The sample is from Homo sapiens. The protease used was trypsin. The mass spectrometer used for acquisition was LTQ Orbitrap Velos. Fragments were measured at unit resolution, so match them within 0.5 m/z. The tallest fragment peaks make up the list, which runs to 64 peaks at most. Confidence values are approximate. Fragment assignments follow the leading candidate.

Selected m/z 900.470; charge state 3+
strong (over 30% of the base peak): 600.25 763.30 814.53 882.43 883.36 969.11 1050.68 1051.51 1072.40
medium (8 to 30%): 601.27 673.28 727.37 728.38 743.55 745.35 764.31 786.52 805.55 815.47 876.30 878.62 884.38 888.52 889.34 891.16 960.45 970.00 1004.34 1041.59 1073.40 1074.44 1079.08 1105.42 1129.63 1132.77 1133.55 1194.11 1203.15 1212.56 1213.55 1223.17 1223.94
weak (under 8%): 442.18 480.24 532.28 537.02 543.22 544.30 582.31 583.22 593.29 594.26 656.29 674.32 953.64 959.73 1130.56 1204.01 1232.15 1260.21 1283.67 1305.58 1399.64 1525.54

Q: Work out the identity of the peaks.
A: 442.18 is y3, 543.22 is y4, 600.25 is y5, 763.30 is y6, 876.30 is y7, 1004.34 is y8, 1105.42 is y9, 814.53 is y15(2+), 953.64 is y17(2+), 1232.15 is y22(2+), 532.28 is b5, 1072.40 is b9, 969.11 is b18(2+), 1050.68 is b19(2+), 1079.08 is b20(2+), 1129.63 is b21(2+), 1203.15 is b22(2+), 1260.21 is b23(2+), 582.31 is y5-18, 745.35 is y6-18, 805.55 is y15-18(2+), 1223.17 is y22-18(2+), 1041.59 is b19-18(2+), 1194.11 is b22-18(2+), 960.45 is b18-17(2+) or b18-18(2+), 544.30 is y4 isotope, 601.27 is y5 isotope, 764.31 is y6 isotope, 1073.40 is b9 isotope

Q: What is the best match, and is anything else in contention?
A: HVPVVYVDYPGPASLTQIYGTFNR[Label:13C(6)] - 99%

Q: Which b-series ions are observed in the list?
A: b5, b9, b18, b19, b20, b21, b22 and b23.

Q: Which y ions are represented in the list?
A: y3, y4, y5, y6, y7, y8, y9, y15, y17 and y22.

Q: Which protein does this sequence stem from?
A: Cytoplasmic dynein 1 heavy chain 1 (DYNC1H1, Q14204), residues 2730 to 2753.

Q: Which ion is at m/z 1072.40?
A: What appears at m/z 1072.40 is b9, namely the first 9 residues (HVPVVYVDY), charge 1+.